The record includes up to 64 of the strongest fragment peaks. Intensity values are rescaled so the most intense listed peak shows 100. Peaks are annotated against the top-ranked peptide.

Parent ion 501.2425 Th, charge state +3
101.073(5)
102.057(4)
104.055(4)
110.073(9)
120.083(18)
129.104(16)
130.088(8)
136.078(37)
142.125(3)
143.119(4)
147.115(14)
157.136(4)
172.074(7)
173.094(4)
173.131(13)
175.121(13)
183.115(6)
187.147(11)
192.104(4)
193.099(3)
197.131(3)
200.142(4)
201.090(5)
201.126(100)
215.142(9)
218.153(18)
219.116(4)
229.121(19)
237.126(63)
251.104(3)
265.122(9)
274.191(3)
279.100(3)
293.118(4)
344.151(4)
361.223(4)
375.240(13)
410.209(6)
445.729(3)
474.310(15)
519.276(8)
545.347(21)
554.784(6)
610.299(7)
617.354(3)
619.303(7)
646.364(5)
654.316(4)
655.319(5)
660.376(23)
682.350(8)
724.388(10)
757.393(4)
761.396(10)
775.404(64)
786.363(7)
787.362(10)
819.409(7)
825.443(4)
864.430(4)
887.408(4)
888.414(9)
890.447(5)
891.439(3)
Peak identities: {"y1": 147.115, "y2": 218.153, "y6": 682.350, "y7": 819.409, "y7++": 410.209, "y8": 890.447, "y8++": 445.729, "y10++": 554.784, "y11++": 619.303, "b2": 265.122, "y1-H2O": 129.104, "y1-NH3": 130.088, "y2-H2O": 200.142, "y2-NH3": 201.126, "y11-H2O++": 610.299, "a2": 237.126, "internal-AT": 173.094, "internal-EA": 201.090, "internal-AF": 219.116, "internal-YE": 293.118, "immonium E": 102.057, "immonium H": 110.073, "immonium F": 120.083, "immonium Y": 136.078}
Candidates, best first:
#1 TYEAFAHYATEAK, probability 99%
Modified residues: none
Error: +11.4 ppm
Bonds covered: 7 of 12
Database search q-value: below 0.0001

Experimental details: Sample details: material: bacterial cells; medium: meat simulation medium; time: exponential growth phase. Proteolysis: trypsin. Instrument used: Q Exactive HF-X. Fragmentation used: HCD.